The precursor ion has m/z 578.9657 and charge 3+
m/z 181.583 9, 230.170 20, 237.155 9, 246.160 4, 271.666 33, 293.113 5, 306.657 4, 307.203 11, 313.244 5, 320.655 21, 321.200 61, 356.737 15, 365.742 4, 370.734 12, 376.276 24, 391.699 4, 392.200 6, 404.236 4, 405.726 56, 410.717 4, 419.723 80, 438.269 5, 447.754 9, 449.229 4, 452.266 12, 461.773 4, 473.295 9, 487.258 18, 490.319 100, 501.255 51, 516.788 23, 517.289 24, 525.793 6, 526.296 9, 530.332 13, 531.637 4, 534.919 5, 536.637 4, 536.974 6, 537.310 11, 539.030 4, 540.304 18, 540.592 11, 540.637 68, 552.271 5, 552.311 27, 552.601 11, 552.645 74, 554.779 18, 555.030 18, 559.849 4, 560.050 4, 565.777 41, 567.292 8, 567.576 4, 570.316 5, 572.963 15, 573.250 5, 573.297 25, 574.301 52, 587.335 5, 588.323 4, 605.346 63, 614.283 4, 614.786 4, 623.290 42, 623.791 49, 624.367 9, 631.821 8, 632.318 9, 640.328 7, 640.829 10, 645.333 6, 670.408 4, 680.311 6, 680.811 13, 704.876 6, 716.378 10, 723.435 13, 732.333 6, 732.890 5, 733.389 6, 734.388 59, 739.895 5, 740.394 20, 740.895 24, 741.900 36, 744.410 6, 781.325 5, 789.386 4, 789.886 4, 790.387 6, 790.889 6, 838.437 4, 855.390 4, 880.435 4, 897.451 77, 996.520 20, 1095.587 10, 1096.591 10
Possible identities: {"[TMT6plex]-SRS[Phospho]VVYEDNK[TMT6plex]": "65%", "[TMT6plex]-S[Phospho]RSVVYEDNK[TMT6plex]": "35%"}
Source protein: Kinase (PF3D7_1316100, Q8IEF3); Organism: Plasmodium falciparum
Explained peaks (best match): 230.17 [tag ion]; 237.16 [b2++]; 271.67 [b3-H3PO4++]; 293.11 [int(YE)]; 320.66 [b3++]; 321.20 [b4-H3PO4++]; 370.73 [b5-H3PO4++]; 376.28 [y1]; 410.72 [b5-H2O++]; 419.72 [b5++]; 449.23 [y5++]; 452.27 [b6-H3PO4++]; 490.32 [y2]; 501.26 [b6++]; 516.79 [b7-H3PO4++]; 517.29 [b7-H3PO4++ isotope]; 565.78 [b7++]; 572.96 [parent-H2O+++]; 573.30 [parent-H2O+++ isotope]; 574.30 [b8-H3PO4++]; 587.34 [y3-H2O]; 588.32 [y3-NH3]; 605.35 [y3]; 614.28 [b8-H2O++]; 614.79 [b8-H2O++ isotope]; 623.29 [b8++]; 623.79 [b8++ isotope]; 680.31 [b9++]; 716.38 [y4-H2O]; 734.39 [y4]; 838.44 [b5]; 897.45 [y5]; 996.52 [y6]; 1095.59 [y7]; 1096.59 [y7 isotope]

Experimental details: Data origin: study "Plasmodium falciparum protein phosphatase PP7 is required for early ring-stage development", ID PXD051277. The biological material was derived from Plasmodium falciparum 3D7. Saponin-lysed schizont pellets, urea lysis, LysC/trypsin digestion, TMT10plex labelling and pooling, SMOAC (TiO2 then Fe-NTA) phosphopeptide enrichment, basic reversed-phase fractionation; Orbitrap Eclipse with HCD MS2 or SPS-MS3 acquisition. The sample: strain: 3D7 DiCre PP7-HA:loxP; material: schizonts (saponin-lysed parasite pellet); medium: RPMI 1640 with Albumax II in human erythrocytes; extract: SMOAC phosphopeptide enrichment, basic reversed-phase fractionation; tmt channels: vehicle (DMSO) vs rapamycin-induced PP7 disruption, 5 each; fraction: fraction 4. The digesting enzyme was trypsin. Peptides were fragmented with CID and the spectra were recorded on Orbitrap Eclipse.